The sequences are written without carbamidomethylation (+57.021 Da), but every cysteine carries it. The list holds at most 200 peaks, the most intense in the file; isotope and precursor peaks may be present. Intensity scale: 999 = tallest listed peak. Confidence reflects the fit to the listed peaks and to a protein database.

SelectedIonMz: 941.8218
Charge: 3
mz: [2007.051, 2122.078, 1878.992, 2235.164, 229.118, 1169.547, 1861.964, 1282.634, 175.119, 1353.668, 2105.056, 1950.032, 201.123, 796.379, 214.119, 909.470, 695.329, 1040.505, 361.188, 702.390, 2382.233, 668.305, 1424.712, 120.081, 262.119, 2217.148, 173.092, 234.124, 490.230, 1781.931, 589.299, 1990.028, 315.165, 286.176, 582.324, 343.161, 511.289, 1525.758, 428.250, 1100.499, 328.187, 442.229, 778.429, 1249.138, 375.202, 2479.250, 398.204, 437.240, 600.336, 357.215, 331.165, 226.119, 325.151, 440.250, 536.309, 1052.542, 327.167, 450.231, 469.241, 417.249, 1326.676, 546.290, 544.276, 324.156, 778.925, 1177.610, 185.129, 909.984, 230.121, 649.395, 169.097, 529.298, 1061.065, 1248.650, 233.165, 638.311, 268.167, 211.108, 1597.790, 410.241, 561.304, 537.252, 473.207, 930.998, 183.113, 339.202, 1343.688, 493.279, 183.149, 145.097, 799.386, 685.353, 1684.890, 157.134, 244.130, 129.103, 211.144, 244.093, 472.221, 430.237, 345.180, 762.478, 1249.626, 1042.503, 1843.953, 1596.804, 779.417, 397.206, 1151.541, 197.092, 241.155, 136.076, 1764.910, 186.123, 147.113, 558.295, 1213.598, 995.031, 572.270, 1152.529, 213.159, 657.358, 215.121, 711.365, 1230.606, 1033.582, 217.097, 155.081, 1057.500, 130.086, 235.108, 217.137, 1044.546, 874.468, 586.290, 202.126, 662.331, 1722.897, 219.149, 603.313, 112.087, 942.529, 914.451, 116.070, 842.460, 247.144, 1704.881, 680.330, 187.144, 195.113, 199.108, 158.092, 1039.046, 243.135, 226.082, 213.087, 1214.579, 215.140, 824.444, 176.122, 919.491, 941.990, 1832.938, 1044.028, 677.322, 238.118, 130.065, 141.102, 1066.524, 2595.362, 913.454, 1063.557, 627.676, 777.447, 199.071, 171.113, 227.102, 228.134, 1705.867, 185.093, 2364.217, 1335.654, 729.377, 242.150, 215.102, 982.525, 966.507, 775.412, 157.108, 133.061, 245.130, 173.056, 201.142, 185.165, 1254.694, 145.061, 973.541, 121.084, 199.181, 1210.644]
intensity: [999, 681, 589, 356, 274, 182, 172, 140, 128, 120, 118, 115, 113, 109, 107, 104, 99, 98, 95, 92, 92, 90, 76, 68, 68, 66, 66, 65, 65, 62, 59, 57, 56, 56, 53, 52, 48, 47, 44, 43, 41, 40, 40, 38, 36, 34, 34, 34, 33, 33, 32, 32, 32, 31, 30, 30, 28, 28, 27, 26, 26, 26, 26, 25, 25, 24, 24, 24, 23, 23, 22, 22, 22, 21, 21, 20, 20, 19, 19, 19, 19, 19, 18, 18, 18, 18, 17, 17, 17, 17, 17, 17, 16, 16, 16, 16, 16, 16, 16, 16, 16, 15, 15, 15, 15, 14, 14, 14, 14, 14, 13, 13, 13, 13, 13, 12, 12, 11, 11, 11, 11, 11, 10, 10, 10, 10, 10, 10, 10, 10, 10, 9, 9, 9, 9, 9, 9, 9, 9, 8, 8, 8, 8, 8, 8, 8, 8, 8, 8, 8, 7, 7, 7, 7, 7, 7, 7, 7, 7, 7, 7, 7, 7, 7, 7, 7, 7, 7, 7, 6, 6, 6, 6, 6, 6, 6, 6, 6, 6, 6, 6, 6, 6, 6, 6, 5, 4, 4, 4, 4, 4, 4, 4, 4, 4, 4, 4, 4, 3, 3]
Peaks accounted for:
- 2007.051: b19
- 2122.078: b20
- 1878.992: y16
- 2235.164: y20
- 229.118: b2
- 1861.964: y16-17
- 175.119: y1
- 2105.056: b20-17
- 1950.032: y17
- 201.123: a2
- 214.119: internal VN
- 361.188: internal VNF
- 702.390: b6
- 2382.233: y21
- 120.081: imm. F
- 262.119: internal NF
- 2217.148: y20-18
- 234.124: internal NF-28
- 490.230: internal EVNF
- 1781.931: y15
- 589.299: b5
- 1990.028: b19-17
- 343.161: internal EVN
- 1100.499: y9-17
- 328.187: b3
- 442.229: b4
- 778.429: y13^2
- 375.202: internal NFI
- 2479.250: y22-17
- 437.240: internal PPEL
- 226.119: internal GAP
- 325.151: internal EVN-18
- 536.309: internal PPELV
- 1052.542: y19-18^2
- 417.249: y3
- 1326.676: y11-17
- 546.290: y4
- 324.156: internal PPE
- 778.925: y13^2 M+1
- 230.121: b2 M+1
- 649.395: internal PPELVL
- 169.097: internal AP
- 1248.650: y22^2
- 211.108: b2-18
- 561.304: a5
- 930.998: y16-18^2
- 1343.688: y11
- 685.353: b6-17
- 1684.890: y14
- 244.093: internal EN
- 1764.910: y15-17
- 186.123: internal VN-28
- 995.031: y18-18^2
- 572.270: b5-17
- 213.159: internal LV
- 215.121: internal VN M+1
- 1230.606: y10
- 202.126: a2 M+1
- 112.087: imm. R-17
- 195.113: internal PP
- 199.108: internal PE-28
- 158.092: y1-17
- 243.135: internal EL
- 226.082: internal EN-18
- 215.140: internal EL-28
- 176.122: y1 M+1
- 141.102: internal AP-28
- 2595.362: y23
- 913.454: y7-18
- 171.113: internal LG
- 227.102: internal PE
- 2364.217: y21-18
- 966.507: y17-18^2
- 157.108: y1-18
- 173.056: internal N(+0.98)G
- 185.165: internal LV-28
- 145.061: internal N(+0.98)G-28
- 121.084: imm. F M+1
ID: VEVNFIN(+0.98)GAPPELVLLGENDRELER [98%]
Modifications: deamidation on N7
Chemical formula: C124H199N33O42
Theoretical neutral mass: 2822.4450 Da
Backbone bonds with an ion: 17 of 24
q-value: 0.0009
Protein's organism: Spodoptera frugiperda
Observed mass: 2822.444 Da

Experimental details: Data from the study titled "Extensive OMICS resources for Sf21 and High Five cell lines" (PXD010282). Species in the dataset: Spodoptera frugiperda and Trichoplusia ni. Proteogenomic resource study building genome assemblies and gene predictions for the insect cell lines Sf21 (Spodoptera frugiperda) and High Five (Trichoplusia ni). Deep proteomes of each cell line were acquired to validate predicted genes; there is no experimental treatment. Sample conditions: strain: Sf21; material: cells; extract: tryptic peptides, high pH reversed-phase prefractionated; method: MaxQuant Andromeda peak list, HCD FTMS. Protein cleavage by trypsin. The software merged each recognised isotope cluster into one peak at charge 1.